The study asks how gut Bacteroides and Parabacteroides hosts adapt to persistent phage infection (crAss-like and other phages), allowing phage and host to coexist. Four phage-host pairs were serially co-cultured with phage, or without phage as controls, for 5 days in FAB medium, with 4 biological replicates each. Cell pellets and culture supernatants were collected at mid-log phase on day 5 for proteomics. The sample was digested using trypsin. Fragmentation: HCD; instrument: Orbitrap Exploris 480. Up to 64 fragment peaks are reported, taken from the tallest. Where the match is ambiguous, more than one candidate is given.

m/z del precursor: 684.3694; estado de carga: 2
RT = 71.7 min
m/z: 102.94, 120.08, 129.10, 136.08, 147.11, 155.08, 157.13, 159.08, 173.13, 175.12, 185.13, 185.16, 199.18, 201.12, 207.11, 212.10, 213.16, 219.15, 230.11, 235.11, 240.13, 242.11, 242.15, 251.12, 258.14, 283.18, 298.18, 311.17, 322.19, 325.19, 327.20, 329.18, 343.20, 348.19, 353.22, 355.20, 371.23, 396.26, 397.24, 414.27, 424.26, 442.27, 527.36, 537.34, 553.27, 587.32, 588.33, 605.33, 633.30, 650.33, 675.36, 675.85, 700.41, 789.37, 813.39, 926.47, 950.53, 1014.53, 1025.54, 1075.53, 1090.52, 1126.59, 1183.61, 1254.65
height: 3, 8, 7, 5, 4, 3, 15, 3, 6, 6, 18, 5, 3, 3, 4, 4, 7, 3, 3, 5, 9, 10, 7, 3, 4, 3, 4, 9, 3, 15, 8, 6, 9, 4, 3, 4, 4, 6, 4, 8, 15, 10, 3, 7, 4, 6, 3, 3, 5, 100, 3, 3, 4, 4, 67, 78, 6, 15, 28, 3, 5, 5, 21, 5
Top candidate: LAGTVLYPGSSFR
Estimated probability: 0.99
PTMs: none
Precursor mass error: -0.2 ppm
Bond coverage: 10 of 12
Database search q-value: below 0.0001
Neutral mass: 1366.724 Da
Peak identities: immonium F 120.08; immonium Y 136.08; internal-PG 155.08; a2 157.13; internal-GT 159.08; internal-TV-CO 173.13; y1 175.12; b2 185.13; internal-VL-CO 185.16; internal-TV 201.12; internal-SF-CO 207.11; internal-AGT-H2O 212.10; internal-VL 213.16; internal-AGT 230.11; internal-SF 235.11; internal-GTV-H2O 240.13; internal-PGS 242.11; b3 242.15; internal-GTV 258.14; y2 322.19; b4-H2O 325.19; internal-AGTV 329.18; b4 343.20; internal-GTVL 371.23; a5 414.27; b5-H2O 424.26; b5 442.27; b6-H2O 537.34; y5 553.27; y6-NH3 633.30; y6 650.33; precursor-H2O²⁺ 675.36; precursor-NH3²⁺ 675.85; b7-H2O 700.41; y7 813.39; y8 926.47; y9 1025.54; y10 1126.59; y11 1183.61; y12 1254.65